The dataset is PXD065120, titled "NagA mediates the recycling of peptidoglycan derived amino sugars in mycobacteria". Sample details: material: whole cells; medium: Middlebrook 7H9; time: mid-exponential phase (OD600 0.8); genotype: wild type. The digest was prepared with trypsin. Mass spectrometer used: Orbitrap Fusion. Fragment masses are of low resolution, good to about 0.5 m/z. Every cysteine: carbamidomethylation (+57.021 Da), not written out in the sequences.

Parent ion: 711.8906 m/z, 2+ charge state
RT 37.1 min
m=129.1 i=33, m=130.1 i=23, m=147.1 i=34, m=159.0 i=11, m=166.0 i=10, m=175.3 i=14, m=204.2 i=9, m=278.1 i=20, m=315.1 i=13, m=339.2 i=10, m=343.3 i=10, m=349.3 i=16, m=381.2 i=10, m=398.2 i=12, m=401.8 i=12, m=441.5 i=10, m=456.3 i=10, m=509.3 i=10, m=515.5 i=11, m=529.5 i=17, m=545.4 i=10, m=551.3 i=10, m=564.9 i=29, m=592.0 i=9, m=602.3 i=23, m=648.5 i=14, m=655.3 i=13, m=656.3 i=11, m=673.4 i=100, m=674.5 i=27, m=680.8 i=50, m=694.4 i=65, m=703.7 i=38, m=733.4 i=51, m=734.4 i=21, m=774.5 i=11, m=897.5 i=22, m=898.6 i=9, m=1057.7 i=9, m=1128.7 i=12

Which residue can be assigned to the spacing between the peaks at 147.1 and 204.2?
The distance between the peaks is 57.1, which fits the residue mass of glycine (G), 57.0.

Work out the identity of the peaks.
y1+ 147.1, y2+ 204.2, y6+ 602.3, y9+ 897.5, b3+ 398.2, y1-H2O+ 129.1, y3-H2O+ 315.1, b3-NH3+ 381.2, b4-NH3+ 509.3, W immonium 159.0, y9+ 13C 898.6

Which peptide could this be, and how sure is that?
NPWKPVVPTAEGK
Confidence: 0.99
Other possibilities: none

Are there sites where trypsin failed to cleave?
No missed cleavages.

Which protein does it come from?
Cytochrome bc1 complex Rieske iron-sulfur subunit (qcrA, I7GD61), residues 222 to 234 (not unique: other genes encoding it, 1).

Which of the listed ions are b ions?
b3.